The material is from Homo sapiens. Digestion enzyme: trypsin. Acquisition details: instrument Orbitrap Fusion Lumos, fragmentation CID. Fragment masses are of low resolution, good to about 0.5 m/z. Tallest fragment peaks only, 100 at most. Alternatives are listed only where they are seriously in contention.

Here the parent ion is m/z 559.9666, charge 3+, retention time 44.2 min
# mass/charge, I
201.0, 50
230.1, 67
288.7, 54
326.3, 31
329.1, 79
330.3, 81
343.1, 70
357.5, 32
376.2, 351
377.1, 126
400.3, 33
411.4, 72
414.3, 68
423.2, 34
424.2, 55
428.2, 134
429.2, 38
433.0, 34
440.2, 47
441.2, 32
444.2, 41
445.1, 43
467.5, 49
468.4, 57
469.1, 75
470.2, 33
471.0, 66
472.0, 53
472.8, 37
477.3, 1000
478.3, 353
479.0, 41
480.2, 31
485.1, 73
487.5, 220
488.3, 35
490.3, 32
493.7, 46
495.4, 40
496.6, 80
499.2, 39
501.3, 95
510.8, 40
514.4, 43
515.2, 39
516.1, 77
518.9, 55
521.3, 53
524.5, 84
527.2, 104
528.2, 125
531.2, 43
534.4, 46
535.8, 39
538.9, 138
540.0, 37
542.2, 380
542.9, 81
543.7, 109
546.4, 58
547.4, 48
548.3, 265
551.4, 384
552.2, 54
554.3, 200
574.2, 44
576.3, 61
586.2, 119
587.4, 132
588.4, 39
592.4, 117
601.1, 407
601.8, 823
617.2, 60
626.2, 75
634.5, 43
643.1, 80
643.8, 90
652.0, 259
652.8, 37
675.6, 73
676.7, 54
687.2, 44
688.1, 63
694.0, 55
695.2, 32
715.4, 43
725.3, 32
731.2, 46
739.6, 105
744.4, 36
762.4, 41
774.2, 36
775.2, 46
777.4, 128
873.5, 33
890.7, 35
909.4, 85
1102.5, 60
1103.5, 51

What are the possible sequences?
TVQVSATEDGNVTK[TMT6plex]
Match confidence: 99%
Lower-ranked matches: -

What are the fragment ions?
477.3 y2, 601.8 b12++, 551.4 b11++, 478.3 y2 isotope, 376.2 y1, 652.0 b13++, 554.3 precursor-H2O+++, 428.2 b4, 377.1 y1 isotope, 586.2 b6, 592.4 b12-H2O++, 739.6 y12++, 542.9 b11-H2O++, 329.1 b3, 576.3 y3, 1102.5 b11, 1103.5 b11 isotope, 201.0 b2, 687.2 b7, 429.2 b4 isotope

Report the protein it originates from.
Gasdermin-E (GSDME, O60443), residues 190 to 203.